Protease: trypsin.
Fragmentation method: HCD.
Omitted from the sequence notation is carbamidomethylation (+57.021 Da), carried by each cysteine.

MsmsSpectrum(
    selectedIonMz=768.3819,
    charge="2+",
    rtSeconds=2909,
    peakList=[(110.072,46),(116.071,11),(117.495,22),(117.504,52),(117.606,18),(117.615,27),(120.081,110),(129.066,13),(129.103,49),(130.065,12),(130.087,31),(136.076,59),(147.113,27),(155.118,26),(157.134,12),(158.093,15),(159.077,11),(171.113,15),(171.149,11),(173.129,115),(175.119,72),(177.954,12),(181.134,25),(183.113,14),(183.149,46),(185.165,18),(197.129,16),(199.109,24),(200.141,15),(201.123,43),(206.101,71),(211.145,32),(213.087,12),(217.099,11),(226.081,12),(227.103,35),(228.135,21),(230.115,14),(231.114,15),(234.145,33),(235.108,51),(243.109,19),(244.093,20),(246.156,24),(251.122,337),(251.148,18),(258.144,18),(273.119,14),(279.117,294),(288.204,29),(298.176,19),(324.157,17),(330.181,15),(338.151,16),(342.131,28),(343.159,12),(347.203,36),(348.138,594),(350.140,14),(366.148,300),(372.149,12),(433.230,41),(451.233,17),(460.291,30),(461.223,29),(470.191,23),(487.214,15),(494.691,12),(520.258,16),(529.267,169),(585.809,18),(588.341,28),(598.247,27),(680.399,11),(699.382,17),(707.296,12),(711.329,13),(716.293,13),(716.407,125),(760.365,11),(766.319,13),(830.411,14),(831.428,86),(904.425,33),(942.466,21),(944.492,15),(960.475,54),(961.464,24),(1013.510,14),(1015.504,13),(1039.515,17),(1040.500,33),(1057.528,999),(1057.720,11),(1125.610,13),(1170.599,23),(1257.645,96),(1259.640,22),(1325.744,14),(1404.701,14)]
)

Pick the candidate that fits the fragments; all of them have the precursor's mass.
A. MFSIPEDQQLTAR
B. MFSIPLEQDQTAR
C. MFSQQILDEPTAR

Choice A, MFSIPEDQQLTAR. Matched b and y ions per candidate: 15 for A, 12 for B and 9 for C.

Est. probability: 99%
Fragment matches: y1 at 175.12; y2 at 246.16; y3 at 347.20; y4 at 460.29; y5 at 588.34; y6 at 716.41; y7 at 831.43; y8 at 960.48; y9 at 1057.53; y9++ at 529.27; y10++ at 585.81; y11 at 1257.65; y12 at 1404.70; b2 at 279.12; b3 at 366.15; y1-NH3 at 158.09; y3-NH3 at 330.18; y6-NH3 at 699.38; y8-H2O at 942.47; y9-H2O at 1039.52; y9-NH3 at 1040.50; y9-H2O++ at 520.26; b3-H2O at 348.14; b4-H2O at 461.22; a2 at 251.12; a3 at 338.15; internal-SI-CO at 173.13; internal-SI-H2O at 183.11; internal-IP-CO at 183.15; internal-PE-CO at 199.11; internal-SI at 201.12; internal-IP at 211.15; internal-FS-H2O at 217.10; internal-PE at 227.10; internal-FS at 235.11; internal-DQ at 244.09; internal-SIP at 298.18; internal-PED at 342.13; internal-DQQ at 372.15; internal-PEDQ at 470.19; internal-PEDQQ at 598.25; internal-PEDQQL at 711.33; imm F at 120.08